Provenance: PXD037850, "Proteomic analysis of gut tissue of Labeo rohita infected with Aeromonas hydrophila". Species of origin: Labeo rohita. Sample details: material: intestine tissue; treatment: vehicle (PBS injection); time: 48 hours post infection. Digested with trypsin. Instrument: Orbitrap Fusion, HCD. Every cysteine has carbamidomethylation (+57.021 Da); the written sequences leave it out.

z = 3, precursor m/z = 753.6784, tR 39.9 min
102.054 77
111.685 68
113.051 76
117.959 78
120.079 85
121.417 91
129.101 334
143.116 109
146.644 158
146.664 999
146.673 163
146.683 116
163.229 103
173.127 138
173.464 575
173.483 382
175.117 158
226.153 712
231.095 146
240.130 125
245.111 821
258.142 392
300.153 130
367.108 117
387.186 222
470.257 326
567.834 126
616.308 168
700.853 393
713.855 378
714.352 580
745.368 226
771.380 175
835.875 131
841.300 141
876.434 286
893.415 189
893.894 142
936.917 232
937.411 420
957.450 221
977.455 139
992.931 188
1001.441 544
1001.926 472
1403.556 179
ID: SGIESDEDPEAKTETAEPKPE
Certainty: 90%
Close rivals: n/a
PTMs: none; Calculated mass: 2258.0074 Da; Cleavages seen: 9 of 20; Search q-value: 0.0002; Protein match: Myosin-9 (ROHU_007239, A0A498MEV5); Organism: Labeo rohita; Residues the ladder does not order: S1-I3, E7-D8, P9-E14, T15-A16, P18-K19, P20-E21
Fragment matches:
m/z 245.111: y2
m/z 714.352: y13^2+i
m/z 1001.441: y18^2
m/z 937.411: y17^2+i
m/z 258.142: b3
m/z 713.855: y13^2
m/z 470.257: y4
m/z 936.917: y17^2
m/z 387.186: b4
m/z 893.415: y16^2
m/z 992.931: y18-NH3^2
m/z 771.380: y7
m/z 835.875: y15^2
m/z 300.153: y5^2
m/z 240.130: b3-H2O
m/z 102.054: immonium E